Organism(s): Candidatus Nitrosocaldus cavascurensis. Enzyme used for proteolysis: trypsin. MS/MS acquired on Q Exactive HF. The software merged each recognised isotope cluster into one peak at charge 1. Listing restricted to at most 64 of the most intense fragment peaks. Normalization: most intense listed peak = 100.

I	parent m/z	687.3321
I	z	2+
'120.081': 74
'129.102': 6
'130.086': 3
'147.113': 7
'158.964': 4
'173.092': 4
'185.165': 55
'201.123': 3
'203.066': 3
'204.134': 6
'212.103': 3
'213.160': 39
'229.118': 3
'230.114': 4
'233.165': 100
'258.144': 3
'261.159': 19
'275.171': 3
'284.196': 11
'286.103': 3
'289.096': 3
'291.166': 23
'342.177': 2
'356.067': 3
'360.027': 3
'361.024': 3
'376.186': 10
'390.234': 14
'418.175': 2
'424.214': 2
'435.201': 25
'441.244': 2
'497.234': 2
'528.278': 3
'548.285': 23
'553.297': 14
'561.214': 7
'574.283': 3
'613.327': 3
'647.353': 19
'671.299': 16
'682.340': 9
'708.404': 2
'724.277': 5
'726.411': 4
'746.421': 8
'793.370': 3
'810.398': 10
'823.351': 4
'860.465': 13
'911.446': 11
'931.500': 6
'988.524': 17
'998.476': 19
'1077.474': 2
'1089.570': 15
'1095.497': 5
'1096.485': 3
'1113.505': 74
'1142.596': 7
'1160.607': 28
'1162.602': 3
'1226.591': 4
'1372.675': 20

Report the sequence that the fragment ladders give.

The neutral mass of the precursor (m/z 687.3321, 2+) is 1372.650 Da.

y ions in order from the C-terminus, measured from water plus a proton (19.018):
y1 147.113: +128.095 = K
y2 204.134: +57.021 = G
y3 291.166: +87.032 = S
y4 390.234: +99.068 = V
y5 553.297: +163.063 = Y
y6 682.340: +129.043 = E
y7 810.398: +128.058 = Q
y8 911.446: +101.048 = T
y9 998.476: +87.030 = S
y10 1113.505: +115.029 = D
y11 1226.591: +113.086 = L/I
From the last y ion up to MH+: 147.07 = F

With a proton (1.007) as the starting point, the b ladder from the N-terminus reads:
b2 261.159: +260.152 = maybe F + L/I; order not shown
b3 376.186: +115.027 = D

So the match is FIDSTQEYVSGK, and its mass works out to 1372.651 Da. The ladders do not distinguish L from I.

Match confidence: very strong, 99%
Identified fragments:
ion	m/z
a2	233.165
immonium F	120.081
y10	1113.505
y3	291.166
b2	261.159
y9	998.476
y4	390.234
y5	553.297
y8	911.446
b3	376.186
y7	810.398
y6	682.340
y1	147.113
y2	204.134
y1-18	129.102
y10-18	1095.497
int TQ	230.114
y11	1226.591
y7-17	793.370
int TQ-18	212.103
y10-17	1096.485
y1-17	130.086
int ID	229.118
int DS	203.066
int ID-28	201.123